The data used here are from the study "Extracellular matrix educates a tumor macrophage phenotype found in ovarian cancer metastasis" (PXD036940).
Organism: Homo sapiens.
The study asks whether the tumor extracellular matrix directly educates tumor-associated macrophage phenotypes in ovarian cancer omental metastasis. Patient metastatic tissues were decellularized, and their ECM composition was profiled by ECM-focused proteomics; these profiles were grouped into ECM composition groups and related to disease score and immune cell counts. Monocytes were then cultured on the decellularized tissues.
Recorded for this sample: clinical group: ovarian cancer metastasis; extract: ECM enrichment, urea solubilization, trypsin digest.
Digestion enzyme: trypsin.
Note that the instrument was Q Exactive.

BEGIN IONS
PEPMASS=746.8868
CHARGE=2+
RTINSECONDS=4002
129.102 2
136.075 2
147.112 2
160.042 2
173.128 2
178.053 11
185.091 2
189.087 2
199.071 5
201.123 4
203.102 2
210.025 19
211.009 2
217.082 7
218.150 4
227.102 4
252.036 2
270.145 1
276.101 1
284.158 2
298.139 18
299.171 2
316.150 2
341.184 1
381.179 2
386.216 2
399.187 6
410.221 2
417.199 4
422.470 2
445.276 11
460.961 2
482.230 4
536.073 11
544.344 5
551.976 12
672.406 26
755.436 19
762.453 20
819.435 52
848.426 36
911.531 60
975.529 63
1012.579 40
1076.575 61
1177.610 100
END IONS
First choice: DTVTTGVM[Oxidation]GAVNLAK
ID confidence: firm, 99%
Mods: oxidation on M8; Molecular formula: C62H109N17O23S; Precursor error: -0.8 ppm; Backbone bonds with an ion: 10 of 14; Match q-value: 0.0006; From protein: Perilipin-4 (PLIN4, Q96Q06); Species: Homo sapiens; Measured neutral mass: 1491.759 Da; Stretches of unproven order: D1-T2, G6-V7, G9-A10, N12-L13
Explained peaks: 147.112 -> y1, 218.150 -> y2, 445.276 -> y4, 544.344 -> y5, 672.406 -> y7, 819.435 -> y8, 410.221 -> y8++, 975.529 -> y10, 1076.575 -> y11, 1177.610 -> y12, 217.082 -> b2, 316.150 -> b3, 417.199 -> b4, 129.102 -> y1-H2O, 201.123 -> y2-NH3, 755.436 -> y8-CH4SO, 911.531 -> y10-CH4SO, 1012.579 -> y11-CH4SO, 199.071 -> b2-H2O, 298.139 -> b3-H2O, 399.187 -> b4-H2O, 189.087 -> a2, 185.091 -> internal TT-H2O, 203.102 -> internal TT, 276.101 -> internal M[Oxidation]GA, 299.171 -> internal NLA